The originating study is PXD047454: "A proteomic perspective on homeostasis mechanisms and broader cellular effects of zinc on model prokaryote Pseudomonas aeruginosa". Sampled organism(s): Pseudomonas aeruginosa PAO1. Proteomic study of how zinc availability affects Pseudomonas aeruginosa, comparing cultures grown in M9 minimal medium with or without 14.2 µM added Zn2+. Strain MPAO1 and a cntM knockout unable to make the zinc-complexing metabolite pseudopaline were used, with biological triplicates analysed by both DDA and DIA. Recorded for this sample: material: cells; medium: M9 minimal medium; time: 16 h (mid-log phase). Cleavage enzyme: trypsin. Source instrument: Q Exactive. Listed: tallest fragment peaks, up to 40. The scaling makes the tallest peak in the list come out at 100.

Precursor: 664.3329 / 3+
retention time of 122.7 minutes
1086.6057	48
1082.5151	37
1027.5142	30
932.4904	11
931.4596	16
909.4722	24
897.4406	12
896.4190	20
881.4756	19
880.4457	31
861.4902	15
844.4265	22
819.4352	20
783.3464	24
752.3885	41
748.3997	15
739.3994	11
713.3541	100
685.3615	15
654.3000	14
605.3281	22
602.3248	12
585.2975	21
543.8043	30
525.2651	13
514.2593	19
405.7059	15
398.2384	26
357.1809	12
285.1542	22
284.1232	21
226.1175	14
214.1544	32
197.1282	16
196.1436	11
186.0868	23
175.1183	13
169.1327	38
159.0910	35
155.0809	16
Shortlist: {"LREDAQPVWLEEYQSK": "99%"}
Modified residues: none | Calculated monoisotopic mass: 1989.9796 Da | Explained intensity: 39% | Bond coverage: 9 of 15 | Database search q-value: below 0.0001 | From protein: NADH-quinone oxidoreductase subunit F (nuoF, Q9I0J7) | Organism: Pseudomonas aeruginosa | Measured neutral mass: 1989.977 Da
Peak annotations: Imm-W at 159.0910, b6 2+ at 357.1809, b7 2+ at 405.7059, b4 at 514.2593, y4 at 525.2651, b5 at 585.2975, y5 at 654.3000, a6 at 685.3615, b6 at 713.3541, y6 at 783.3464, a8 at 881.4756, y7 at 896.4190, b8 at 909.4722, y8 at 1082.5151